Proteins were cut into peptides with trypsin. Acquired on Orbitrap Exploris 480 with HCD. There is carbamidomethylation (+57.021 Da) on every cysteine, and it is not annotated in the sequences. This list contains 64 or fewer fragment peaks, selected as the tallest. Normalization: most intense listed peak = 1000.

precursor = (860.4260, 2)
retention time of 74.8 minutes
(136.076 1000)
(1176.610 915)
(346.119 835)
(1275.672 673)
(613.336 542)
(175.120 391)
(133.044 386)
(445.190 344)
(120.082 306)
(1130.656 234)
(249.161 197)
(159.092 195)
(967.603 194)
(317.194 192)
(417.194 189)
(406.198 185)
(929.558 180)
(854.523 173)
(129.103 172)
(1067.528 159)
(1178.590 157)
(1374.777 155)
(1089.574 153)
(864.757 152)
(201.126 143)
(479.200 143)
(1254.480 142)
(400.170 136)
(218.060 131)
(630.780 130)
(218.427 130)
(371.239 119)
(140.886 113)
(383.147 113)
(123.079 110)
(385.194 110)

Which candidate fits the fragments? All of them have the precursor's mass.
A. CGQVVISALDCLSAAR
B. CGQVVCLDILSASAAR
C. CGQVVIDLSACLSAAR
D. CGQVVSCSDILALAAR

Option D: CGQVVSCSDILALAAR. The number of matched b and y ions is 7 for A, 7 for B, 7 for C and 9 for D.

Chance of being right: 99%
Ions assigned:
a1: 133.044
y1: 175.120
b2: 218.060
y3: 317.194
b3: 346.119
a4: 417.194
b4: 445.190
y9: 929.558
y10: 1089.574
y11: 1176.610
y12: 1275.672